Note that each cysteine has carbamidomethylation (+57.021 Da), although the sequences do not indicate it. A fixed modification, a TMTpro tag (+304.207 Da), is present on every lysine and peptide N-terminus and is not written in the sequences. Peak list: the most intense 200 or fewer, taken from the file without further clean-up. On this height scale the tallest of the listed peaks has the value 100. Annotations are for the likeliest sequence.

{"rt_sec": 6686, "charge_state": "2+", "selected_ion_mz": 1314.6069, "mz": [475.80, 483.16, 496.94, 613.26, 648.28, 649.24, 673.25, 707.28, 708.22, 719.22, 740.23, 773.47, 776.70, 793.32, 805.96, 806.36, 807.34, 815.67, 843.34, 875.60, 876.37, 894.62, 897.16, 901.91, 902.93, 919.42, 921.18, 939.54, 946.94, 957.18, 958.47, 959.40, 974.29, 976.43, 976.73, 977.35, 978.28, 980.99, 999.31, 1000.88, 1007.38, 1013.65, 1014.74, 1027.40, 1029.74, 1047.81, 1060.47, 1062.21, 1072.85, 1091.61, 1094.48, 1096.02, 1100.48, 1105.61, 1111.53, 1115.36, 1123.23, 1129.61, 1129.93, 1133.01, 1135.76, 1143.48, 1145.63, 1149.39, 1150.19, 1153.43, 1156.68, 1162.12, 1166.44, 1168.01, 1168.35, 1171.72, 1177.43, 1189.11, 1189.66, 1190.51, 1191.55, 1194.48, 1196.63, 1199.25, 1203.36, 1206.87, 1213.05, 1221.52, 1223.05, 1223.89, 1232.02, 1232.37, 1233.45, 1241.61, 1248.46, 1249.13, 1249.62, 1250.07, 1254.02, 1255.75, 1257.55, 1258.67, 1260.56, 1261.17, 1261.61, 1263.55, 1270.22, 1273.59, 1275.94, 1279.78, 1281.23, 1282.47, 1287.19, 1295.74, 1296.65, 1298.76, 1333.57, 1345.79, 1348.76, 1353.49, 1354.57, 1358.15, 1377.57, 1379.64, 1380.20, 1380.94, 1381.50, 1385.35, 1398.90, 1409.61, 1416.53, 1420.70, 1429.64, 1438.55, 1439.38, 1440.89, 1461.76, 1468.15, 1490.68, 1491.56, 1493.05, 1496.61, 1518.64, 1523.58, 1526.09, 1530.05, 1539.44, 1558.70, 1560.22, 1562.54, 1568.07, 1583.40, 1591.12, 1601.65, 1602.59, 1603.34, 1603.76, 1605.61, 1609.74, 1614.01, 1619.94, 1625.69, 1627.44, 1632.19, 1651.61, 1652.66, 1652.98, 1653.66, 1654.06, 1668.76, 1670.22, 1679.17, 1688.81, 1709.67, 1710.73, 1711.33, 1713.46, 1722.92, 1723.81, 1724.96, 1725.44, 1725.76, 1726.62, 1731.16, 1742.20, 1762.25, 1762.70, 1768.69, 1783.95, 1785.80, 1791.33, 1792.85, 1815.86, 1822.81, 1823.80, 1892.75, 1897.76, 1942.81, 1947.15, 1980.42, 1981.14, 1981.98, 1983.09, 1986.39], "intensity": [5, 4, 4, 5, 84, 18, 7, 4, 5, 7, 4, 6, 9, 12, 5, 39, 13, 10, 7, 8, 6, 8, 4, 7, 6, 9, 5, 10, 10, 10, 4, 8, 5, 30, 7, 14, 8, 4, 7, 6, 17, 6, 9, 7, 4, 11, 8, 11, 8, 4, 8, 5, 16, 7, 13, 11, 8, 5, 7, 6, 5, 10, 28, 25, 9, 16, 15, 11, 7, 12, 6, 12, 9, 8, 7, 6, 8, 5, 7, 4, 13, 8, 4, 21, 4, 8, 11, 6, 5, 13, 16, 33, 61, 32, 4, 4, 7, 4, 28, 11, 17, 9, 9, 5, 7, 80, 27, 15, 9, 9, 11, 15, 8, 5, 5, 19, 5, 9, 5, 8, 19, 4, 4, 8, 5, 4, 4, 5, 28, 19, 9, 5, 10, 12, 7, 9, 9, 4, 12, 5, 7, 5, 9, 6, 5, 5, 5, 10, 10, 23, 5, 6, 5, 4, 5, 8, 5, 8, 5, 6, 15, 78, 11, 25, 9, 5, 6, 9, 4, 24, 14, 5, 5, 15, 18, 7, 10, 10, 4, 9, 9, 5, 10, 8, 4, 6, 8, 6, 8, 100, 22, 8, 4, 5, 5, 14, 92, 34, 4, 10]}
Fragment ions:
648.28: y5
649.24: y5 13C
806.36: y7
807.34: y7 13C
919.42: y8
959.40: y9-NH3
976.43: y9
1027.40: b6
1257.55: y12-H2O
1258.67: y12-H2O 13C
1353.49: b8
1354.57: b8 13C
1420.70: y13-H2O
1438.55: y13
1439.38: y13 13C
1539.44: b10
1601.65: y14
1602.59: y14 13C
1652.66: b11
1709.67: b12
1710.73: b12 13C
1822.81: b13
1823.80: b13 13C
1897.76: y17-H2O
1981.14: b15
1981.98: b15 13C
Peptide: NYMDAQYYGEIGIGTPPQCF (leaning, 75%)

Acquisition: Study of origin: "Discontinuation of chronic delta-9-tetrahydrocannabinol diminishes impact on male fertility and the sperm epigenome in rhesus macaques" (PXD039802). The sample was prepared from Macaca mulatta. The proteins were cleaved with trypsin. Tandem mass spectra were obtained on Orbitrap Fusion. Fragment tolerance: 0.5 m/z.